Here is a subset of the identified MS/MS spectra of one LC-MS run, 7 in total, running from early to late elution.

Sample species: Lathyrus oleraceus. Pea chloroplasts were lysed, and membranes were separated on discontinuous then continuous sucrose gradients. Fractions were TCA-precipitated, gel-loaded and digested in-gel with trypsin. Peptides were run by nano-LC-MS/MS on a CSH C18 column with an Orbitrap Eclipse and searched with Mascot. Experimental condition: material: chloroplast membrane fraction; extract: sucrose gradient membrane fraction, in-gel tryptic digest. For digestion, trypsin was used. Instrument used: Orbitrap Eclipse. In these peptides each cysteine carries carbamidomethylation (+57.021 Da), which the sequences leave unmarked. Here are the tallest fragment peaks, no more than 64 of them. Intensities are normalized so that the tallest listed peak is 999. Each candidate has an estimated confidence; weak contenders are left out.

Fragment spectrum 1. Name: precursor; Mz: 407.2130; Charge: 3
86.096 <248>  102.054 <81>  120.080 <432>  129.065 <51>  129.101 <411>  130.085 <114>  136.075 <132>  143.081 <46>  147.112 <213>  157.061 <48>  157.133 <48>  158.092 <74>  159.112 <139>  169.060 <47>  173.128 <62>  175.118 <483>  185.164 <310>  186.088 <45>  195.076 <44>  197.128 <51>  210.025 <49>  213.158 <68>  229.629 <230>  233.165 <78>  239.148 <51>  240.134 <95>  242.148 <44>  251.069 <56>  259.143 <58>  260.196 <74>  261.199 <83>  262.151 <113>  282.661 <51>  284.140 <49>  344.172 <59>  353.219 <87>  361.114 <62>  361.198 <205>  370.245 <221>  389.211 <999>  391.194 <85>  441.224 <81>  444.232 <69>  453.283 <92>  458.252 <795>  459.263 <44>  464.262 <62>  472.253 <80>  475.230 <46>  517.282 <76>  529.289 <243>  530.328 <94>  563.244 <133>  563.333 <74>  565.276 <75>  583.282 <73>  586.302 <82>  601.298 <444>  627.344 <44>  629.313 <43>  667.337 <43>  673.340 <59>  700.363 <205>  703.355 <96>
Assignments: 175.12 -> y1 +R | 361.20 -> y2 +W | 458.25 -> y3 +P | 229.63 -> y3++ | 529.29 -> y4 +A | 703.36 -> y6 +SS | 370.25 -> b3 +KQL | 517.28 -> b4 +M(+15.99) | 259.14 -> b4++ | 158.09 -> y1-NH3 | 344.17 -> y2-NH3 | 441.22 -> y3-NH3 | 239.15 -> b2-H2O | 240.13 -> b2-NH3 | 120.08 -> b2-H2O++ | 353.22 -> b3-NH3 | 453.28 -> b4-CH4SO | 586.30 -> b5-H2O | 627.34 -> b6-CH4SO | 673.34 -> b6-H2O | 242.15 -> int QL | 284.14 -> int PW | 86.10 -> immonium L/I
Rank 1: KQLM(+15.99)SSAPWR (almost certain)
Error: -0.6 ppm

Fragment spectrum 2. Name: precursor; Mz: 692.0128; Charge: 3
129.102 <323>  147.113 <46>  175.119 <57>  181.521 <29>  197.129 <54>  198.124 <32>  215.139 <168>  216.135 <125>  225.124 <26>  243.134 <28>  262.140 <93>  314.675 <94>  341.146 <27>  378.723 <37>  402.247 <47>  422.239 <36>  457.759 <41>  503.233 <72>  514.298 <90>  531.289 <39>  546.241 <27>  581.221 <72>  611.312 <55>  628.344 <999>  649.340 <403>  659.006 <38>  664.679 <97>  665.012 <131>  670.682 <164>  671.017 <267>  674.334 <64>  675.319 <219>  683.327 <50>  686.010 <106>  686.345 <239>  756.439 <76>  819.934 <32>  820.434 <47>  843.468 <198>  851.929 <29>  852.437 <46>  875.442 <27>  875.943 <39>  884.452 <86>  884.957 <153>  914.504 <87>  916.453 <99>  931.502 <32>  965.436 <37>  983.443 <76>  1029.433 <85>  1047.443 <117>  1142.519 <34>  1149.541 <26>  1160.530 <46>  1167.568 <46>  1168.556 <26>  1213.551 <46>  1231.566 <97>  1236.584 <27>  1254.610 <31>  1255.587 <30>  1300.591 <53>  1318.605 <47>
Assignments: 175.12 -> y1 +R | 402.25 -> y3 +NI | 531.29 -> y4 +E | 628.34 -> y5 +P | 314.68 -> y5++ | 756.44 -> y6 +K | 378.72 -> y6++ | 843.47 -> y7 +S | 422.24 -> y7++ | 914.50 -> y8 +A | 457.76 -> y8++ | 514.30 -> y9++ +L | 851.93 -> y14++ | 916.45 -> y15++ +E | 243.13 -> b2 +EL | 1047.44 -> b8 | 1160.53 -> b9 +L | 1231.57 -> b10 +A | 1318.61 -> b11 +S | 611.31 -> y5-NH3 | 819.93 -> y14-CH4SO++ | 884.45 -> y15-CH4SO++ | 225.12 -> b2-H2O | 983.44 -> b8-CH4SO | 1029.43 -> b8-H2O | 1142.52 -> b9-H2O | 1167.57 -> b10-CH4SO | 1213.55 -> b10-H2O | 1300.59 -> b11-H2O | 215.14 -> a2 | 670.68 -> precursor-CH4SO+++ | 686.01 -> precursor-H2O+++ | 686.35 -> precursor-NH3+++ | 198.12 -> int SK-H2O | 216.14 -> int SK | 341.15 -> int PEN | 671.02 -> precursor-CH4SO+++ 13C | 820.43 -> y14-CH4SO++ 13C | 852.44 -> y14++ 13C | 884.96 -> y15-CH4SO++ 13C
Rank 1: ELEM(+15.99)QREDLASKPENIR (almost certain)
Error: +0.2 ppm

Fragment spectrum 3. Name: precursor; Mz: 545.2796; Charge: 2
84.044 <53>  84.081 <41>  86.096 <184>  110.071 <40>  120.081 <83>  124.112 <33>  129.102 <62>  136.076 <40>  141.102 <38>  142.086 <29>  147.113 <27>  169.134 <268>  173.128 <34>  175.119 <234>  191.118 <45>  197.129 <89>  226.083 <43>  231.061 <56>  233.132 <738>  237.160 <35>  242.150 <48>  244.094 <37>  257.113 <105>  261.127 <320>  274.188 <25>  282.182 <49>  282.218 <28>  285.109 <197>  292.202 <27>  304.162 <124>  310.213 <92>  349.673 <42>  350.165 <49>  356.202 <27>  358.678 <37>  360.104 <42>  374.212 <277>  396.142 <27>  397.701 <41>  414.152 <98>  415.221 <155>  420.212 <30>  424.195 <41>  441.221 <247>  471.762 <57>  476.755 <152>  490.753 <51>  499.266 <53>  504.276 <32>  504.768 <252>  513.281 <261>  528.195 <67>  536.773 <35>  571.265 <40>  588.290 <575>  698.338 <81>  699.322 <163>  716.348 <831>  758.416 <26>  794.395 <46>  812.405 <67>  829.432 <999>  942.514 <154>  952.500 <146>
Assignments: 175.12 -> y1 +R | 304.16 -> y2 +E | 441.22 -> y3 +H | 588.29 -> y4 +F | 716.35 -> y5 +Q | 358.68 -> y5++ | 829.43 -> y6 +L | 415.22 -> y6++ | 942.51 -> y7 +L | 471.76 -> y7++ | 261.13 -> b2 +M(+15.99)L | 374.21 -> b3 +L | 424.20 -> y3-NH3 | 571.27 -> y4-NH3 | 698.34 -> y5-H2O | 699.32 -> y5-NH3 | 349.67 -> y5-H2O++ | 350.17 -> y5-NH3++ | 812.41 -> y6-NH3 | 197.13 -> b2-CH4SO | 310.21 -> b3-CH4SO | 356.20 -> b3-H2O | 233.13 -> a2 | 513.28 -> precursor-CH4SO++ | 242.15 -> int LQ | 84.04 -> immonium E-H2O | 86.10 -> immonium L/I | 110.07 -> immonium H | 120.08 -> immonium F
Rank 1: M(+15.99)LLQFHER (almost certain)
Error: +0.9 ppm

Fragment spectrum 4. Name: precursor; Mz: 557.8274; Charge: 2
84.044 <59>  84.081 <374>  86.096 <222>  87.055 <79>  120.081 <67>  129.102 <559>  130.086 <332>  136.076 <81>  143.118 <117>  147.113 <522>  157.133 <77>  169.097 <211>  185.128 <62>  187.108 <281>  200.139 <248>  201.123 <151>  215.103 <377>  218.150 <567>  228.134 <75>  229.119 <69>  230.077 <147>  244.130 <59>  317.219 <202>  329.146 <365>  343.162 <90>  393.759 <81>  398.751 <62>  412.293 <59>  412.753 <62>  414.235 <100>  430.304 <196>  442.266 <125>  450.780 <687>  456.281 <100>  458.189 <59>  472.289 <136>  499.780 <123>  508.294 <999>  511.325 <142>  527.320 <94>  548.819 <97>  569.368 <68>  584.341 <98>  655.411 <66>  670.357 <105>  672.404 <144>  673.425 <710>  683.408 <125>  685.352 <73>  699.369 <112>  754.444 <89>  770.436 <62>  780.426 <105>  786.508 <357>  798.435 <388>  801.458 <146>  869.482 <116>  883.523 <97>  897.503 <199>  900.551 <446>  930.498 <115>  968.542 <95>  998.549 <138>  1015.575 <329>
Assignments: 147.11 -> y1 +K | 218.15 -> y2 +A | 317.22 -> y3 +V | 430.30 -> y4 +L | 673.43 -> y6 +DK | 786.51 -> y7 +L | 393.76 -> y7++ | 900.55 -> y8 +N | 450.78 -> y8++ | 1015.58 -> y9 +D | 508.29 -> y9++ | 215.10 -> b2 +VD | 329.15 -> b3 +N | 685.35 -> b6 +LDK | 798.44 -> b7 +L | 897.50 -> b8 +V | 968.54 -> b9 +A | 129.10 -> y1-H2O | 130.09 -> y1-NH3 | 200.14 -> y2-H2O | 201.12 -> y2-NH3 | 412.29 -> y4-H2O | 655.41 -> y6-H2O | 883.52 -> y8-NH3 | 442.27 -> y8-NH3++ | 998.55 -> y9-NH3 | 499.78 -> y9-NH3++ | 780.43 -> b7-H2O | 187.11 -> a2 | 770.44 -> a7 | 548.82 -> precursor-H2O++ | 228.13 -> int NL | 229.12 -> int LD | 230.08 -> int DN | 244.13 -> int DK | 343.16 -> int DNL | 456.28 -> int DKLV | 458.19 -> int DNLD | 84.08 -> immonium K-NH3 | 86.10 -> immonium L/I | 87.06 -> immonium N
Rank 1: VDNLDKLVAK (almost certain)
Error: +0.8 ppm

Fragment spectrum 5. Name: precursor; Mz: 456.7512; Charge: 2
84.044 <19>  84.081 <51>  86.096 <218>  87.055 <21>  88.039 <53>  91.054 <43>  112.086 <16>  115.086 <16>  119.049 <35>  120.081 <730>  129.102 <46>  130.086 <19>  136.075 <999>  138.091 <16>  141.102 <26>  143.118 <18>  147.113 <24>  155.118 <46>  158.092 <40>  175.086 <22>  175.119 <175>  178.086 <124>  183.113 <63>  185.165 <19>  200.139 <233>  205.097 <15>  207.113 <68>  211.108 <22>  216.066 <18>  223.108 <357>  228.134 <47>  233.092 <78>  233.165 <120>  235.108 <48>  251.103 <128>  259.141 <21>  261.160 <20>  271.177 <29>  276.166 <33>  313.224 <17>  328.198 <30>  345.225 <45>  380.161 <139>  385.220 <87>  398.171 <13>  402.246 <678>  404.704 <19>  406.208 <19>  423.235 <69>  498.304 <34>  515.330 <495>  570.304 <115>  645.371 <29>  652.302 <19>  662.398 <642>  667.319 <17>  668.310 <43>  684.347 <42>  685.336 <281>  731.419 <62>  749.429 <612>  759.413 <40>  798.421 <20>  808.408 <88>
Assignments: 175.12 -> y1 +R | 345.23 -> y3 +GL | 402.25 -> y4 +G | 515.33 -> y5 +L | 662.40 -> y6 +F | 749.43 -> y7 +S | 251.10 -> b2 +YS | 398.17 -> b3 +F | 158.09 -> y1-NH3 | 271.18 -> y2-NH3 | 328.20 -> y3-NH3 | 385.22 -> y4-NH3 | 498.30 -> y5-NH3 | 645.37 -> y6-NH3 | 731.42 -> y7-H2O | 233.09 -> b2-H2O | 380.16 -> b3-H2O | 223.11 -> a2 | 207.11 -> int SF-CO | 228.13 -> int LGG | 233.17 -> int FL-CO | 235.11 -> int SF | 261.16 -> int FL | 86.10 -> immonium L/I | 112.09 -> immonium R-NH3 | 120.08 -> immonium F | 136.08 -> immonium Y
Rank 1: YSFLGGLR (almost certain)
Error: +1.5 ppm

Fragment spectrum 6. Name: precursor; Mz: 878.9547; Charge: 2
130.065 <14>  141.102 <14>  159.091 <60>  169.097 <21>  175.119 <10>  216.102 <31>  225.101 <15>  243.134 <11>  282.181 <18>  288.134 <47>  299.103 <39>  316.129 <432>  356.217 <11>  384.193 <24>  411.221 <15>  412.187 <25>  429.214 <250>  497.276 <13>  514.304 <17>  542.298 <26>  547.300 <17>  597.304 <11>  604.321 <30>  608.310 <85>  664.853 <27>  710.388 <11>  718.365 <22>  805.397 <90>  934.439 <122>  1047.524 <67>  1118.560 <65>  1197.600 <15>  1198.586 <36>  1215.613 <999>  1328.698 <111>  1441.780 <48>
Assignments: 175.12 -> y1 +R | 547.30 -> y4 +PQF | 604.32 -> y5 +G | 718.37 -> y6 +N | 805.40 -> y7 +S | 934.44 -> y8 +E | 1047.52 -> y9 +I | 1118.56 -> y10 +A | 1215.61 -> y11 +P | 608.31 -> y11++ | 1328.70 -> y12 +L | 664.85 -> y12++ | 1441.78 -> y13 +I | 316.13 -> b2 +WE | 429.21 -> b3 +I | 542.30 -> b4 +L | 710.39 -> b6 +PA | 1197.60 -> y11-H2O | 1198.59 -> y11-NH3 | 288.13 -> a2 | 514.30 -> a4 | 141.10 -> int PA-CO | 169.10 -> int PA | 243.13 -> int EI | 282.18 -> int LPA | 356.22 -> int EIL | 159.09 -> immonium W
Rank 1: WEILPAIESNGPQFR (almost certain)
Error: +0.2 ppm

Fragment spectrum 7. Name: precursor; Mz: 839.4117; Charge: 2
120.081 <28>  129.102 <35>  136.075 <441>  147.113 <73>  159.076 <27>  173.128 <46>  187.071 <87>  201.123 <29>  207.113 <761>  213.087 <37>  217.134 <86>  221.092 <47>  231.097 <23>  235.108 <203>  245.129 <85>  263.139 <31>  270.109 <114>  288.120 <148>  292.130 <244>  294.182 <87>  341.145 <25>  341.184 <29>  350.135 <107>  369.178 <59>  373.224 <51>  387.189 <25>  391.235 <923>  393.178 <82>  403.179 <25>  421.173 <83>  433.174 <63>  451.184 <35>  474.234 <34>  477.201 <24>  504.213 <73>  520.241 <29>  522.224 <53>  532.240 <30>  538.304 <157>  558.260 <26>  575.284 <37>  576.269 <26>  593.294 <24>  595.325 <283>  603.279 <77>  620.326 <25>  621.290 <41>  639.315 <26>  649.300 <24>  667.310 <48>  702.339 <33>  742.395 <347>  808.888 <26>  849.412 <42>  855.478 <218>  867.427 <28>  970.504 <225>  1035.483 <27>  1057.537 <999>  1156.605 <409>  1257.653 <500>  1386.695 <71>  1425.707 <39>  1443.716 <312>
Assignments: 147.11 -> y1 +K | 294.18 -> y2 +F | 391.24 -> y3 +P | 538.30 -> y4 +F | 595.33 -> y5 +G | 742.40 -> y6 +F | 855.48 -> y7 +I | 970.50 -> y8 +D | 1057.54 -> y9 +S | 1156.61 -> y10 +V | 1257.65 -> y11 +T | 1386.70 -> y12 +E | 1443.72 -> y13 +G | 235.11 -> b2 +AY | 292.13 -> b3 +G | 421.17 -> b4 +E | 522.22 -> b5 +T | 621.29 -> b6 +V | 129.10 -> y1-H2O | 373.22 -> y3-H2O | 620.33 -> y11-H2O++ | 1425.71 -> y13-H2O | 504.21 -> b5-H2O | 603.28 -> b6-H2O | 207.11 -> a2 | 393.18 -> a4 | 593.29 -> a6 | 159.08 -> int GE-CO | 173.13 -> int TV-CO | 187.07 -> int GE | 201.12 -> int TV | 213.09 -> int ET-H2O | 217.13 -> int FP-CO | 221.09 -> int YG | 231.10 -> int ET | 245.13 -> int FP | 270.11 -> int GET-H2O | 288.12 -> int GET | 350.14 -> int YGE | 387.19 -> int GETV | 451.18 -> int YGET | 120.08 -> immonium F | 136.08 -> immonium Y
Rank 1: AYGETVSDIFGFPFK (almost certain)
Error: +0.1 ppm